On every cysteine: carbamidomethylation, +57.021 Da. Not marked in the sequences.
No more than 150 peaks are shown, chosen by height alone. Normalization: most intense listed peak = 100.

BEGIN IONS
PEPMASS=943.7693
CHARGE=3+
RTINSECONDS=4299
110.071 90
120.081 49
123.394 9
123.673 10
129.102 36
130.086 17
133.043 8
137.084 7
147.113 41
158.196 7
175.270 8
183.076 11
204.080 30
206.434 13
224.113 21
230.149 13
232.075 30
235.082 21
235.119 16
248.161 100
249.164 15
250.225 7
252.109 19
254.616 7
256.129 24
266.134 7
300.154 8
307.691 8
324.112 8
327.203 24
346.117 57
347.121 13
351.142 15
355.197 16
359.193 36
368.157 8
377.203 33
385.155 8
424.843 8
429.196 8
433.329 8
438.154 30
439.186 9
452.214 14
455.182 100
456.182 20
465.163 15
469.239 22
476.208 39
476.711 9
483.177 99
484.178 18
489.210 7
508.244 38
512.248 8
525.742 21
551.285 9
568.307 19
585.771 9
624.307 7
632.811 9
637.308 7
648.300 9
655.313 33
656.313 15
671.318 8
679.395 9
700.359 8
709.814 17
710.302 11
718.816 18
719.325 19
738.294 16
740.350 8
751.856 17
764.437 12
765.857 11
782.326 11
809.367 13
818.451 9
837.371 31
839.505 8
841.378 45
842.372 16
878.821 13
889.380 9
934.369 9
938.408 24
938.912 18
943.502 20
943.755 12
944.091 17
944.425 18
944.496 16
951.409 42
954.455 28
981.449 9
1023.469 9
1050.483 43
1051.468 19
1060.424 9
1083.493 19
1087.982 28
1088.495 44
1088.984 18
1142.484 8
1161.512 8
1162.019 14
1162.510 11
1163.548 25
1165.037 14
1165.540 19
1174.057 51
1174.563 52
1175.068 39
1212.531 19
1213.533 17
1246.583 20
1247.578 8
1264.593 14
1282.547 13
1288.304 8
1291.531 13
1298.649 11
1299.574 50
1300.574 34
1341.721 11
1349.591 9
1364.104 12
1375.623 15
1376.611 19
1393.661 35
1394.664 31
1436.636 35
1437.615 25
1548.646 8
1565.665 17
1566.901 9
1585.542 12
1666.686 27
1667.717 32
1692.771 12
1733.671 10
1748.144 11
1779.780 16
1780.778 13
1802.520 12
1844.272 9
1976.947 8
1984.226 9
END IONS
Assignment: CANHPSAVNVLTEHSEELGEFMETK - 99%
Formula: C119H185N33O43S2; Calculated monoisotopic mass: 2828.2745 Da; Explained intensity: 72%; Cleavages seen: 21 of 24; Order not fixed by the main ion series: C1-A2, P5-A7
Annotated peaks: 110.07 imm H; 120.08 imm F; 129.10 y1-H2O+; 130.09 y1-NH3+; 133.04 a1+; 147.11 y1+; 204.08 a2+; 224.11 int NH-CO; 230.15 y2-H2O+; 232.08 b2+; 235.12 int HP; 248.16 y2+; 249.16 y2+ iso1; 252.11 int NH; 256.13 int PSA; 300.15 int ELG; 327.20 int NVL; 346.12 b3+; 347.12 b3+ iso1; 355.20 int PSAV; 359.19 y3-H2O+; 368.16 int TEH; 377.20 y3+; 429.20 int EELG; 455.18 a4+; 456.18 a4+ iso1; 465.16 b4-H2O+; 469.24 int PSAVN; 476.21 b9++; 476.71 b9++ iso1; 483.18 b4+; 484.18 b4+ iso1; 508.24 y4+; 525.74 b10++; 568.31 int PSAVNV; 632.81 b12++; 637.31 y5-H2O+; 655.31 y5+; 656.31 y5+ iso1; 709.81 y12-H2O++; 710.30 y12-NH3++; 718.82 y12++; 738.29 b7+; 765.86 b14++; 809.37 b15++; 837.37 b8+; 841.38 y7+; 934.37 b9-NH3+; 938.41 b17++; 938.91 b17++ iso1; 951.41 b9+; 954.46 y8+; 1023.47 b19++; 1050.48 b10+; 1083.49 y9+; 1087.98 b20++; 1161.51 b21++; 1162.02 b21++ iso1; 1163.55 b11+; 1165.04 y21-H2O++; 1165.54 y21-H2O++ iso1; 1174.06 y21++; 1174.56 y21++ iso1; 1175.07 y21++ iso2; 1212.53 y10+; 1213.53 y10+ iso1; 1246.58 b12-H2O+; 1247.58 b12-H2O+ iso1; 1264.59 b12+; 1282.55 y11-NH3+; 1299.57 y11+; 1300.57 y11+ iso1; 1375.62 b13-H2O+; 1376.61 b13-NH3+; 1393.66 b13+; 1394.66 b13+ iso1; 1436.64 y12+; 1548.65 y13-NH3+; 1565.67 y13+; 1779.78 y15+; 1780.78 y15+ iso1

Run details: Sample from Homo sapiens. Fragmentation mode: HCD.